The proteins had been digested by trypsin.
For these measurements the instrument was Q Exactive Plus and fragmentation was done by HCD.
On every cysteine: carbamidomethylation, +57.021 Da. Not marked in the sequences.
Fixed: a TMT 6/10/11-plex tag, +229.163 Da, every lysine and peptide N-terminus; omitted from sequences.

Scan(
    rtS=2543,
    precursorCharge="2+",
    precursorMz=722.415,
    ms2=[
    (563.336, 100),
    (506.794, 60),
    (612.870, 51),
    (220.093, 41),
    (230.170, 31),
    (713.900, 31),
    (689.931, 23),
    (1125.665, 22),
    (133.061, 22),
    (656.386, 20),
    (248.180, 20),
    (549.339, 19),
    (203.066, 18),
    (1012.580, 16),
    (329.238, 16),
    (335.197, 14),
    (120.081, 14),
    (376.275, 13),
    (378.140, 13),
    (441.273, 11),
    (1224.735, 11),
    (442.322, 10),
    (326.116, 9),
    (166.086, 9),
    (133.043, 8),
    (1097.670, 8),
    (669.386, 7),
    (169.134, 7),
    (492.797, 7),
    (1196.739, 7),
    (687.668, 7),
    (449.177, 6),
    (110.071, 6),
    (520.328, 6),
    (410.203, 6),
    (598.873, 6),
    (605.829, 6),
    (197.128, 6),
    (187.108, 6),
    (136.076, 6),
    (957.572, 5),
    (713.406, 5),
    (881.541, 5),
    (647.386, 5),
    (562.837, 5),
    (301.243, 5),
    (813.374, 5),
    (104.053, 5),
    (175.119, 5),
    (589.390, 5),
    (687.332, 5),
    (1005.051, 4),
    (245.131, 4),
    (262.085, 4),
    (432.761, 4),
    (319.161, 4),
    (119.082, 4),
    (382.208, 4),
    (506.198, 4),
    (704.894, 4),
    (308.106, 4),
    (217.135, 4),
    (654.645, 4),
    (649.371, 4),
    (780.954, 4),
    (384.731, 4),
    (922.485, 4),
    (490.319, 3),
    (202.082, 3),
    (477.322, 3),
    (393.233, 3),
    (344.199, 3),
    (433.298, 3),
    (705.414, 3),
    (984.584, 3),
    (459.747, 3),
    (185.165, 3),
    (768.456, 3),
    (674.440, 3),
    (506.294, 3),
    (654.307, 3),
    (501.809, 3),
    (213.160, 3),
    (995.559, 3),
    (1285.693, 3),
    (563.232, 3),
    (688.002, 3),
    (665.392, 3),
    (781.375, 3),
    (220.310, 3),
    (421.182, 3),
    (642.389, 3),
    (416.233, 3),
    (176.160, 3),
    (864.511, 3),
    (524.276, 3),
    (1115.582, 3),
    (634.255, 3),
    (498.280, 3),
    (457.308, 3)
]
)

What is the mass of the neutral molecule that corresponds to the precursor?
By the relation M = (m/z − 1.00728) × 2, M is 1442.815 Da.

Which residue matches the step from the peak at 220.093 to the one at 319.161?
The spacing comes out at 99.068. That corresponds to valine (V), residue mass 99.068.

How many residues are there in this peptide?
11 residues long.

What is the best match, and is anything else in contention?
ARPDVLMLVSN, confident

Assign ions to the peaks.
133.061 y1 | 220.093 y2 | 319.161 y3 | 457.308 b2 | 669.386 b4 | 768.456 b5 | 384.731 b5²⁺ | 881.541 b6 | 441.273 b6²⁺ | 1012.580 b7 | 506.794 b7²⁺ | 1125.665 b8 | 563.336 b8²⁺ | 1224.735 b9 | 612.870 b9²⁺ | 656.386 b10²⁺ | 202.082 y2-H2O | 203.066 y2-NH3 | 864.511 b6-NH3 | 432.761 b6-NH3²⁺ | 995.559 b7-NH3 | 498.280 b7-NH3²⁺ | 647.386 b10-H2O²⁺ | 984.584 a7 | 1097.670 a8 | 1196.739 a9 | 713.406 precursor-H2O²⁺ | 713.900 precursor-NH3²⁺ | 185.165 VL-CO internal | 187.108 VS internal | 213.160 VL internal | 217.135 LM-CO internal | 245.131 LM internal | 344.199 VLM internal | 104.053 imm(M) | 230.170 tag ion

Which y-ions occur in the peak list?
y1, y2 and y3.

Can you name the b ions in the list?
b2, b4, b5, b6, b7, b8, b9 and b10.

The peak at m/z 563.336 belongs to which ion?
Ion b8²⁺ is the peak at m/z 563.336: the first 8 residues (ARPDVLML), charge 2+.